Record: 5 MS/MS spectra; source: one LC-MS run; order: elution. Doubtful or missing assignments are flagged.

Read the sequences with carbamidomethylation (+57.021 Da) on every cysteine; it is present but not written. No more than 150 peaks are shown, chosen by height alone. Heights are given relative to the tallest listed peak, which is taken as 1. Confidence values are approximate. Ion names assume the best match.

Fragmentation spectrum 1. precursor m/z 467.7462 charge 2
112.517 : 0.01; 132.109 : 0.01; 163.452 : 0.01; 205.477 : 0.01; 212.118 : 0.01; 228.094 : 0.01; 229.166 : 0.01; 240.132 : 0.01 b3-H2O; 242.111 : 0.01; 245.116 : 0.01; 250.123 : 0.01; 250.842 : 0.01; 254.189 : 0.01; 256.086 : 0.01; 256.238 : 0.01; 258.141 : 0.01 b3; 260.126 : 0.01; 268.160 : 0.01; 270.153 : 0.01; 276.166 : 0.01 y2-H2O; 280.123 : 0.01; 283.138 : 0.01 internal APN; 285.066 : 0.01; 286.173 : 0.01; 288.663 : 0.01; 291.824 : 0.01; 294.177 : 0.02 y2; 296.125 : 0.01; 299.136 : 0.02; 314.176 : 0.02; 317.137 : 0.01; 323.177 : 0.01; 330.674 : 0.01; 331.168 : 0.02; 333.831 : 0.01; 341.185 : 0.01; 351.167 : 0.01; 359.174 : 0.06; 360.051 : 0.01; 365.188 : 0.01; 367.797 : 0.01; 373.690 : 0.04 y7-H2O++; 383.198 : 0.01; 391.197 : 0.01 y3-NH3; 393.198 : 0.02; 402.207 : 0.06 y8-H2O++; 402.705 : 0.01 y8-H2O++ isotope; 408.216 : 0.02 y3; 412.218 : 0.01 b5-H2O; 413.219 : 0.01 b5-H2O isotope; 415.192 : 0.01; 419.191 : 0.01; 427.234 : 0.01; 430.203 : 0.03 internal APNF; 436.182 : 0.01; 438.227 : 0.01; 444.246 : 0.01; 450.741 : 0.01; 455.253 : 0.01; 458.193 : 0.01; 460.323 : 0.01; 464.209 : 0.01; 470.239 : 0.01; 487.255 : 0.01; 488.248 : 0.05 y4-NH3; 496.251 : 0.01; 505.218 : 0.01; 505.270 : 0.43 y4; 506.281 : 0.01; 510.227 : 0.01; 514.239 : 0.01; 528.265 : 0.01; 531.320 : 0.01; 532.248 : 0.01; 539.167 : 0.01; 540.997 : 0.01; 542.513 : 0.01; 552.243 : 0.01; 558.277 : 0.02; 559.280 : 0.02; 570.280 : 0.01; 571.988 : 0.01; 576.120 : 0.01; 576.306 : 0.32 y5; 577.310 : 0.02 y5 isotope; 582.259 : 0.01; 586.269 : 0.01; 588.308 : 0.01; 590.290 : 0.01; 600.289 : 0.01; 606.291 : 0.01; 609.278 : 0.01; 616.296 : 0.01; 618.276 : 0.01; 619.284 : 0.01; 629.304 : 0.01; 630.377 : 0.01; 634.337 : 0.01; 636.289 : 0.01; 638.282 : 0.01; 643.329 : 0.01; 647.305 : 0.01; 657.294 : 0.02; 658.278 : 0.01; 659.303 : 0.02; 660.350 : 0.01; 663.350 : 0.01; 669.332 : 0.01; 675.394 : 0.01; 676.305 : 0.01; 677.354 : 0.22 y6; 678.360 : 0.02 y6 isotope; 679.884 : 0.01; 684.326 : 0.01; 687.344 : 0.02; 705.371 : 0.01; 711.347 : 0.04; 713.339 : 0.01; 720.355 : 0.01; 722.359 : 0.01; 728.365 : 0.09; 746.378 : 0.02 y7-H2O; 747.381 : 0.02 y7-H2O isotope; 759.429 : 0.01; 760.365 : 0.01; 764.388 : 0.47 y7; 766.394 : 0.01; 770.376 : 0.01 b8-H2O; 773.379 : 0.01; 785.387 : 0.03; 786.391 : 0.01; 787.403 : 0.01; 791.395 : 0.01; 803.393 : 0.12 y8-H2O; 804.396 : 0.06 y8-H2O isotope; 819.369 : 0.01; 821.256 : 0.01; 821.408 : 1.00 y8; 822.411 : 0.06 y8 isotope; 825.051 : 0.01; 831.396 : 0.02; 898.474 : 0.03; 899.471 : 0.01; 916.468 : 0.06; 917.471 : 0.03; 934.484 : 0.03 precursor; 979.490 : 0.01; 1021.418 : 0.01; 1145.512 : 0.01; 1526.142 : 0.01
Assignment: LGSTAPNFK
Confidence: very strong, 99%
Mass error: -15.1 ppm
Intensity explained: 74%
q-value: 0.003
Species: Periconia digitata
Residues the ladder does not order: F8-K9

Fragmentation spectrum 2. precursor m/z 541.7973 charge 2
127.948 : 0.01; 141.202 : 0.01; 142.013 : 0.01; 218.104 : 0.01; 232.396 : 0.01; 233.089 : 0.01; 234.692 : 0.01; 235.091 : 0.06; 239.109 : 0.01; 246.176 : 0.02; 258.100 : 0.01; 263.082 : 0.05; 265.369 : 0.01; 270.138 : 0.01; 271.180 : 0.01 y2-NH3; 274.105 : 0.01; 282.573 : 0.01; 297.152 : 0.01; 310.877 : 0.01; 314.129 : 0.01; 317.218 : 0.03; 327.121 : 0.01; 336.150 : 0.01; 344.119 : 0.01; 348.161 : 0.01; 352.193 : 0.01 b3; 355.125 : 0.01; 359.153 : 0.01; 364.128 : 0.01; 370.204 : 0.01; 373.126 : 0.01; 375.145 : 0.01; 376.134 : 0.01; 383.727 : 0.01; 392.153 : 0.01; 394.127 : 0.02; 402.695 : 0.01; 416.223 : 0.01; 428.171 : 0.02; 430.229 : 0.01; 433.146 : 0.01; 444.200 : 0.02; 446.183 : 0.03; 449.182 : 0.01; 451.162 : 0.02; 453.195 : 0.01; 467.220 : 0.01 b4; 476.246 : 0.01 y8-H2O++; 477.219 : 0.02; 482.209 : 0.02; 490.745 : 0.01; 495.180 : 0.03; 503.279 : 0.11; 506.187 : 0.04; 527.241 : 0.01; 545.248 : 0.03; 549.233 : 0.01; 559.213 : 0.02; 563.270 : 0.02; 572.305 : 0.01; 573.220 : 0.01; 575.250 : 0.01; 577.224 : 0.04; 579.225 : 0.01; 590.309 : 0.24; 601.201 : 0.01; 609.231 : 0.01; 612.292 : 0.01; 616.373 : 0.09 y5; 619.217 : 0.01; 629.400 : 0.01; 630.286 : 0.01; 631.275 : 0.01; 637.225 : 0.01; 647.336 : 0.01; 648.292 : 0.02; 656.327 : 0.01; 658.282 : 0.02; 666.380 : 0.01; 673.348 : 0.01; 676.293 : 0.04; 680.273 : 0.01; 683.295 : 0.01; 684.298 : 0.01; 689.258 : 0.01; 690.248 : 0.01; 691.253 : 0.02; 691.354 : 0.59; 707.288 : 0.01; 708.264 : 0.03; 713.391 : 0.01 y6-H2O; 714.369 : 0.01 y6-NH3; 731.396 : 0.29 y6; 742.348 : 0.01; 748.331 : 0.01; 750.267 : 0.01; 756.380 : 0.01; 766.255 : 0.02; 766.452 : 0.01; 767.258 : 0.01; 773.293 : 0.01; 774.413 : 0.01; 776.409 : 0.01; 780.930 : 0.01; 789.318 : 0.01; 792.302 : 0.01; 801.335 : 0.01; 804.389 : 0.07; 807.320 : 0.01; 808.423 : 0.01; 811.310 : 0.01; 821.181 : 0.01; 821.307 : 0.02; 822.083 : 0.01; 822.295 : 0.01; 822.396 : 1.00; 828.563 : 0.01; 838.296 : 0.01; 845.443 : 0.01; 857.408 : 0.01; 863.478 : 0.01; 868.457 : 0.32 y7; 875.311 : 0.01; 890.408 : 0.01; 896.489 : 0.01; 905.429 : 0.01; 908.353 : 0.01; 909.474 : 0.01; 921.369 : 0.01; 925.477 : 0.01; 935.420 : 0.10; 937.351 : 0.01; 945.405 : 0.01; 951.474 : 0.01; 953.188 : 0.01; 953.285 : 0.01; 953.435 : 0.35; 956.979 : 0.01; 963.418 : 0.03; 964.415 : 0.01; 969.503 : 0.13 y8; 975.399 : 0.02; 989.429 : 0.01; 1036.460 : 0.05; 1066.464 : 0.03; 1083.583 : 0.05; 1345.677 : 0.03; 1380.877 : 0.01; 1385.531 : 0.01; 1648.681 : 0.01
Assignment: LTHDLSQLR
Confidence: moderate, 65%
Looks chimeric with: MMMTSGEAVK (2+, m/z 542.74): y3 at 317.218 | b3 at 394.127 | b4 at 495.180 | y5 at 503.279

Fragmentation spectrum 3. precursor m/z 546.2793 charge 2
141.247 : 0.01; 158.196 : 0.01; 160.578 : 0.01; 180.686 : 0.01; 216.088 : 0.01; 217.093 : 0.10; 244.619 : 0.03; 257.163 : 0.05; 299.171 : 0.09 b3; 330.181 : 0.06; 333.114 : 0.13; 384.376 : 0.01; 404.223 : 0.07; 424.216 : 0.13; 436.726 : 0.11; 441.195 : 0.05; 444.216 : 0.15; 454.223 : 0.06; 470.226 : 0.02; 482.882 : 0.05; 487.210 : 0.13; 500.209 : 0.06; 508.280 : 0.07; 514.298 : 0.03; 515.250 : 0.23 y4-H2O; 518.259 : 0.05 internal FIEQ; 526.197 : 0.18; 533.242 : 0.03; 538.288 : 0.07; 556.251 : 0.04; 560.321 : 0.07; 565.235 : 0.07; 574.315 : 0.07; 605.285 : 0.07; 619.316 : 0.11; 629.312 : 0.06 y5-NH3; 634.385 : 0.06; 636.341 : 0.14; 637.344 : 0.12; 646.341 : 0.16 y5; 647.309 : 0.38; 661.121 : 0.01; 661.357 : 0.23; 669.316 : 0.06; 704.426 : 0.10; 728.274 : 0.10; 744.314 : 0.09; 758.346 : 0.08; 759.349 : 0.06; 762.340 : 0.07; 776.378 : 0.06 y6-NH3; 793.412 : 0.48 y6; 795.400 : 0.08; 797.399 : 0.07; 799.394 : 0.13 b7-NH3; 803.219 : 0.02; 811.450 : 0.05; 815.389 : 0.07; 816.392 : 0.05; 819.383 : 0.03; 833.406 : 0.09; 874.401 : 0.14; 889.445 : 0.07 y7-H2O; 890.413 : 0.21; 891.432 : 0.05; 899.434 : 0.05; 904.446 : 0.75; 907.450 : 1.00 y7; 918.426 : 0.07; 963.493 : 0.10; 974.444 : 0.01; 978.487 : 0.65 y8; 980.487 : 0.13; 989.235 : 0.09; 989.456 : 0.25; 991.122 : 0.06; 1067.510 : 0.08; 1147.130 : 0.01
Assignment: LANFIEQEK
Confidence: weak, 60%

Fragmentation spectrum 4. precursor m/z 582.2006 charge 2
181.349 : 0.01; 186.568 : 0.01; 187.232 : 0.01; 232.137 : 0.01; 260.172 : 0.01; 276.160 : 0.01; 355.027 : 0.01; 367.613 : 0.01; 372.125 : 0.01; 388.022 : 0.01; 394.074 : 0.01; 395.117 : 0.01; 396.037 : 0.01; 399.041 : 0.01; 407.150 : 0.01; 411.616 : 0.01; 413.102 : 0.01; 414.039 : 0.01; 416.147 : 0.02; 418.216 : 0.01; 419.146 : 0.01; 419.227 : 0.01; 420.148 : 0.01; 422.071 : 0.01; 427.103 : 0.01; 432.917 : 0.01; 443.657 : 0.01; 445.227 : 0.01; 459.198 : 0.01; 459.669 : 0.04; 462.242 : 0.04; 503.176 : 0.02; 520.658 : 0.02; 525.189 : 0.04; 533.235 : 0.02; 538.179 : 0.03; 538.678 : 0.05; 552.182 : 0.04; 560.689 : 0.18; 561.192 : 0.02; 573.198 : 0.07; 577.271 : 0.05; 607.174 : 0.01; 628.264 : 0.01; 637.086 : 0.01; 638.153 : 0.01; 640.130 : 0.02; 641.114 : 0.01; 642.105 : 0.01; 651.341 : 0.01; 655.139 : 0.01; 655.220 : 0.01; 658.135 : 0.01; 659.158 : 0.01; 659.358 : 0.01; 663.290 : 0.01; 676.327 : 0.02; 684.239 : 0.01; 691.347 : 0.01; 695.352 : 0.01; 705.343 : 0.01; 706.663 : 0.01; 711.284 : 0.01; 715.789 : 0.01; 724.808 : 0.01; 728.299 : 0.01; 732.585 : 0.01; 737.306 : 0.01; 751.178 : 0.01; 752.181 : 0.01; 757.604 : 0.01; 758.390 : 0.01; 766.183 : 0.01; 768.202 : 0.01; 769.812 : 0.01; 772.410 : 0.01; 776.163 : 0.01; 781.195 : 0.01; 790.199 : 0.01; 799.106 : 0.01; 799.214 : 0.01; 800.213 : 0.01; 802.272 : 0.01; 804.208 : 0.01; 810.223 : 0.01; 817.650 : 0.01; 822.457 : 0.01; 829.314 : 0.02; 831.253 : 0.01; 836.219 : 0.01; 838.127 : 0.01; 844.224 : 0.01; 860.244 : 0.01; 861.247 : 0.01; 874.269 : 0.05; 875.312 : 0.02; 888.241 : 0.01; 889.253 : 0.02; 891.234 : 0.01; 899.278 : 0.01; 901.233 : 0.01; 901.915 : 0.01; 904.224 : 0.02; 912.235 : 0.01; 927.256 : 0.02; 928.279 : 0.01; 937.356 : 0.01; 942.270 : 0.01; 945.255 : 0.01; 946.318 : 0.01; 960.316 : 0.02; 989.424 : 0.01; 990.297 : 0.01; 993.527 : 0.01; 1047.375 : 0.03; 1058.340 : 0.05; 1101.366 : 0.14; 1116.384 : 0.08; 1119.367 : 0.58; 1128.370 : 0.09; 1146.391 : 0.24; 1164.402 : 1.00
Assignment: unassigned

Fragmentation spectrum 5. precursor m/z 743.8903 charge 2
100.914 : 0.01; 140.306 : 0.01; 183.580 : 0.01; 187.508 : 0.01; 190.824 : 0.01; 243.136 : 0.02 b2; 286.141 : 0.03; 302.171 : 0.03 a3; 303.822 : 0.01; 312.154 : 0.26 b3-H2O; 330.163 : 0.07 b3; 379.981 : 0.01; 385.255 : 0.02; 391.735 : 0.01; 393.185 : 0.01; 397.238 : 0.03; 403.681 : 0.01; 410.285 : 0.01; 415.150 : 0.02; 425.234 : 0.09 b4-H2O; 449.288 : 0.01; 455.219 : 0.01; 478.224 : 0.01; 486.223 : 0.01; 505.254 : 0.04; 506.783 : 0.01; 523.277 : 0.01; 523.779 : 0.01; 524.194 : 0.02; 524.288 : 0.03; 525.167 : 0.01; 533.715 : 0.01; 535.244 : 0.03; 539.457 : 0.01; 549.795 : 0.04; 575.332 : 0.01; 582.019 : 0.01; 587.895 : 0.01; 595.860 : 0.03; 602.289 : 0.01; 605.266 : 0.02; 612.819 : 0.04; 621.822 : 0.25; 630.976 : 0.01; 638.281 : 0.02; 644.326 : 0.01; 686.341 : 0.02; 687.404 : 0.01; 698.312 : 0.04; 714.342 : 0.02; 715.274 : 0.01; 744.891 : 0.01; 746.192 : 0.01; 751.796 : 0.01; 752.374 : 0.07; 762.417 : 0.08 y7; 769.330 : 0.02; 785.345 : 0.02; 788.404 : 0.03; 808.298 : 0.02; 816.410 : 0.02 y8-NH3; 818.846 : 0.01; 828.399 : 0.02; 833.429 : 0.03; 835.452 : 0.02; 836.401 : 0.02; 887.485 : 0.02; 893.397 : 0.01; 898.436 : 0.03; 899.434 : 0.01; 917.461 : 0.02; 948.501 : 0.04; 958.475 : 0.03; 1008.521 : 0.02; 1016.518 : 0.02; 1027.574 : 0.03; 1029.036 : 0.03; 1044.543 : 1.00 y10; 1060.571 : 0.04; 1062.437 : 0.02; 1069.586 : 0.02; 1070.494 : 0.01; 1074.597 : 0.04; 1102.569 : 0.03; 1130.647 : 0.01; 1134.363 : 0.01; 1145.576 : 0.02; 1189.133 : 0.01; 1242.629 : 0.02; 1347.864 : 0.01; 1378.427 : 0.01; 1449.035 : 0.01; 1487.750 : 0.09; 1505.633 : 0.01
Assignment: [+42.0106]-SLSIPNAPNSGLFK
Confidence: very weak, 30%

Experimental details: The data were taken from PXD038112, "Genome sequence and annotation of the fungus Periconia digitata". Sample origin: Periconia digitata. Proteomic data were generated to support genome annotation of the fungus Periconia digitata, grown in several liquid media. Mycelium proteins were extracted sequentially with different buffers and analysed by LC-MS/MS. Conditions of this sample: strain: Y3 (CNCM I-4278); material: mycelium. Proteolysis was carried out with trypsin. Spectrometer: timsTOF Pro.